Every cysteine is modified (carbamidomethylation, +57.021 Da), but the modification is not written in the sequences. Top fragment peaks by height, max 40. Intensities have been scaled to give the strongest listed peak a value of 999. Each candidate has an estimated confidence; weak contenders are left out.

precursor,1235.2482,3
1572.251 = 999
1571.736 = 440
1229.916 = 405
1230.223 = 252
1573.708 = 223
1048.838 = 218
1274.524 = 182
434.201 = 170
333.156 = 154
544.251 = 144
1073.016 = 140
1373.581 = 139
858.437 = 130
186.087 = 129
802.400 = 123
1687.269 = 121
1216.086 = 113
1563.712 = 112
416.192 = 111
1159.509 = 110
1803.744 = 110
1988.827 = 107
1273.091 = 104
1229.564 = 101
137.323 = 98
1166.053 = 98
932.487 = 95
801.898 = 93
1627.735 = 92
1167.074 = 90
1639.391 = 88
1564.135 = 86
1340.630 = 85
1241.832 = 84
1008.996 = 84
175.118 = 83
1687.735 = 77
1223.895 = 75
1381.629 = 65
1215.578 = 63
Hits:
#1 ANFTQPGGDHLTLLHIWNEWVDTDFSYNWAR | 90%
Modified residues: none
Molecular formula: C171H235N45O49
Precursor error: -1.4 ppm
Share of listed intensity explained: 62%
Backbone bonds with an ion: 11 of 30
Protein: Pre-mRNA-splicing factor ATP-dependent RNA helicase-like protein cdc28 (cdc28, Q10752)
Precursor neutral mass: 3702.723 Da
What each peak is: 175.118 (y1) | 1159.509 (y9) | 1274.524 (y10) | 1373.581 (y11) | 1988.827 (y15) | 1571.736 (y26++) | 186.087 (b2) | 333.156 (b3) | 434.201 (b4) | 801.898 (b15++) | 858.437 (b16++) | 1073.016 (b19++) | 1166.053 (b20++) | 1215.578 (b21++) | 1273.091 (b22++) | 416.192 (b4-H2O) | 544.251 (b5-H2O) | 1627.735 (b28-H2O++) | 1229.564 (prec-NH3+++) | 802.400 (b15++ iso1) | 1216.086 (b21++ iso1) | 1572.251 (y26++ iso1)

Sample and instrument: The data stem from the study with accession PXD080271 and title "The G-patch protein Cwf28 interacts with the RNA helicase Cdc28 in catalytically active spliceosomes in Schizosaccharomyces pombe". Species of origin: Schizosaccharomyces pombe. Experimental condition: strain: h- cwf28-TAP::KanMX4; genotype: Cwf28 C-terminally TAP-tagged; material: tandem affinity purification eluate from cells; treatment: bait: Cwf28-TAP; medium: YE + 5S, 32 °C; extract: tandem affinity purification, tryptic digest. Enzymatic digestion was performed using trypsin. Spectra were acquired by HCD fragmentation; the instrument was LTQ Orbitrap Elite.